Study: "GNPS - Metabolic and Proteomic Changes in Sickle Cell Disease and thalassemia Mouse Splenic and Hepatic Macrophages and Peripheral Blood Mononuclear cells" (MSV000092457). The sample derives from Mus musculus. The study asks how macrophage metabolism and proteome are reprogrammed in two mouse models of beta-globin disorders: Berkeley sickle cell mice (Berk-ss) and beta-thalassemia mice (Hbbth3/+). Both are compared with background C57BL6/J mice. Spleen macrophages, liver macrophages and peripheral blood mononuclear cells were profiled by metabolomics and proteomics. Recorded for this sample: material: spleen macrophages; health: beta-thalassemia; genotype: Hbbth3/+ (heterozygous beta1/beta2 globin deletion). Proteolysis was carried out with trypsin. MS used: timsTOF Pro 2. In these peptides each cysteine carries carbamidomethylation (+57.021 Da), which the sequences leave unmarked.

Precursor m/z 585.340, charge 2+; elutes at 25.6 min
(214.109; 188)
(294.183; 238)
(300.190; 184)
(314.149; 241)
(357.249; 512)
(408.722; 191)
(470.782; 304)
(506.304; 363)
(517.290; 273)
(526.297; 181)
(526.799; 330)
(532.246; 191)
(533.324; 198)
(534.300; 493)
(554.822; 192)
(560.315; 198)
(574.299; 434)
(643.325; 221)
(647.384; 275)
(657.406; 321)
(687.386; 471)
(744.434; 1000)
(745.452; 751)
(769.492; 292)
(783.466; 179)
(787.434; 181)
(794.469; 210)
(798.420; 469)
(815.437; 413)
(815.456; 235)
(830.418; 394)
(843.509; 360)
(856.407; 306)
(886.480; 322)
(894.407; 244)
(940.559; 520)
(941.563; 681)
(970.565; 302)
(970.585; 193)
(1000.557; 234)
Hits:
#1 AVLAQLGCPIK: 0.99
Modifications: only the fixed ones
Bonds covered: 5 of 10
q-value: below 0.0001
Observed mass: 1168.665 Da
Identified fragments: y3+ (357.249), y6+ (687.386), y7-NH3+ (798.420), y5+ (574.299), y7+ (815.437), y8+ (886.480)
Probable co-eluting peptide: VEPVSHLLFK, charge 2, m/z 584.84; its peaks: y2+ (294.183), y5+ (657.406), y6+ (744.434), y7+ (843.509), y8+ (940.559)